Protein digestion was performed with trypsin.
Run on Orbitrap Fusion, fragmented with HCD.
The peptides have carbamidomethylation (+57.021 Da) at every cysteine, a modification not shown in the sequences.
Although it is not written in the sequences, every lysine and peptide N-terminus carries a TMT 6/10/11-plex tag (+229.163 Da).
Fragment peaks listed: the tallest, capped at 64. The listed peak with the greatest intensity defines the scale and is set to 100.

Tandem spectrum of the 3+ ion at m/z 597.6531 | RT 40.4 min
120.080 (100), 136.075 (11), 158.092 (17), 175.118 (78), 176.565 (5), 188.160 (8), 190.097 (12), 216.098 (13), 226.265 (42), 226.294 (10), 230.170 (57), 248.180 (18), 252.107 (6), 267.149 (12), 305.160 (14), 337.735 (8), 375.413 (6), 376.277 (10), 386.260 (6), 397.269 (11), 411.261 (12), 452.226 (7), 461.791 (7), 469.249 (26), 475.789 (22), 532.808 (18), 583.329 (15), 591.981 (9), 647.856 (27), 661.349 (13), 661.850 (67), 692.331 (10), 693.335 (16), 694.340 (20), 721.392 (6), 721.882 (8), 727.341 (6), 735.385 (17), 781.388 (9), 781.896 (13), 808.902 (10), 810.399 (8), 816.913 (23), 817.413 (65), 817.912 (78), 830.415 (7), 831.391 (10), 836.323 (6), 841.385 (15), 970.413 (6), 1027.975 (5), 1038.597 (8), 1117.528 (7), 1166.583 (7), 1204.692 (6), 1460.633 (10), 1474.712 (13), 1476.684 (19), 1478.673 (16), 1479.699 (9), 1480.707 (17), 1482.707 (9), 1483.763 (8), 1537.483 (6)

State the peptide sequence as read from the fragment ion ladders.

The 3+ precursor ion, m/z 597.6531, has neutral mass 1789.937 Da.

From the C-terminus, the y series, with water plus one proton (19.018) as its origin:
y1 175.118: +156.100 = R
y3 469.249: +294.131 = tentatively F + F
y5 727.341: +258.092 = tentatively E + E
y6 841.385: +114.044 = N
y7 970.413: +129.028 = E
Remainder from the last y ion to MH+: 820.53 = residues not identified by this step

Combined: [820.53]EN[258.092][294.131]R. These steps give only the mass of each gap.

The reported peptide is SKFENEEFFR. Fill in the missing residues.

- [TMT6plex]-SK[TMT6plex]F: calculated 820.521, observed 820.53
- EE: calculated 258.085, observed 258.092
- FF: calculated 294.137, observed 294.131
Its calculated mass is 1789.940 Da, and the precursor gives 1789.937.

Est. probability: 99%
Identified fragments:
  120.080 Imm-F
  158.092 y1-NH3+
  175.118 y1+
  230.170 cleaved tag
  305.160 y2-NH3+
  337.735 b2++
  411.261 b3++
  452.226 y3-NH3+
  469.249 y3+
  475.789 b4++
  532.808 b5++
  591.981 prec-NH3+++
  661.850 b7++
  727.341 y5+
  735.385 b8++
  841.385 y6+
  970.413 y7+